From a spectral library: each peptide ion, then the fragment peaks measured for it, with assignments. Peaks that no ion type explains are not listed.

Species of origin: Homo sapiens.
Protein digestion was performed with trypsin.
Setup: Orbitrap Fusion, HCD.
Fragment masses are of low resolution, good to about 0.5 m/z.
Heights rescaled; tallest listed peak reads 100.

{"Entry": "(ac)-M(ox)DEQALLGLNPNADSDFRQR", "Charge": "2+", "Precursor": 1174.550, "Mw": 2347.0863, "mz": [190.07, 603.21, 606.37, 633.26, 746.31, 808.39, 809.32, 859.47, 1022.73, 1023.46, 1143.54, 1205.52], "intensity": [7, 10, 25, 27, 12, 33, 6, 9, 32, 13, 100, 9], "ann": ["b1", "y10^2", "y4", "b5", "b6", "y6", "y6 M+1", "b7", "y18^2", "b18^2", "b10", "y10"]}
Posterior probability: 0.99

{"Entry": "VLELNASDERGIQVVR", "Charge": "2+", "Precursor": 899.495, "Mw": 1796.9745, "mz": [175.13, 185.20, 195.16, 213.18, 342.21, 478.76, 501.37, 623.35, 671.36, 729.19, 793.20, 849.72, 956.60, 1141.68, 1142.67, 1212.67, 1213.63, 1297.76, 1325.73, 1326.76, 1439.74, 1623.96], "intensity": [15, 7, 4, 7, 8, 24, 4, 5, 8, 30, 100, 60, 8, 7, 4, 6, 4, 4, 3, 8, 5, 4], "ann": ["y1", "a2", "b2-18", "b2", "b3", "y8^2", "y4", "b6-17", "y6", "y13^2", "y14^2", "y15^2", "y8", "y10-17", "y10-17 M+1", "y11-17", "y11-17 M+1", "b12", "y12-18", "y12-17", "y13-17", "b15"]}
Posterior probability: 0.99

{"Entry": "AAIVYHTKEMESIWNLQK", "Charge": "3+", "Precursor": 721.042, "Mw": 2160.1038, "mz": [129.15, 136.09, 147.12, 159.07, 256.21, 275.18, 355.16, 388.34, 485.28, 502.37, 688.44, 689.38, 703.45, 801.52, 813.63, 822.67, 888.54, 904.16, 953.75, 1017.65, 1018.58, 1148.61, 1149.67, 1277.67, 1405.76], "intensity": [46, 24, 21, 19, 41, 17, 11, 14, 15, 28, 51, 27, 100, 22, 24, 48, 34, 52, 56, 26, 17, 14, 8, 10, 11], "ann": ["y1-18", "immonium Y", "y1", "immonium W", "b3", "y2", "b4", "y3", "y4-17", "y4", "y5", "y5 M+1", "y11^2", "y6", "y13-18^2", "y13^2", "y7", "y14^2", "y15^2", "y8", "y8 M+1", "y9", "y9 M+1", "y10", "y11"]}
Posterior probability: 0.99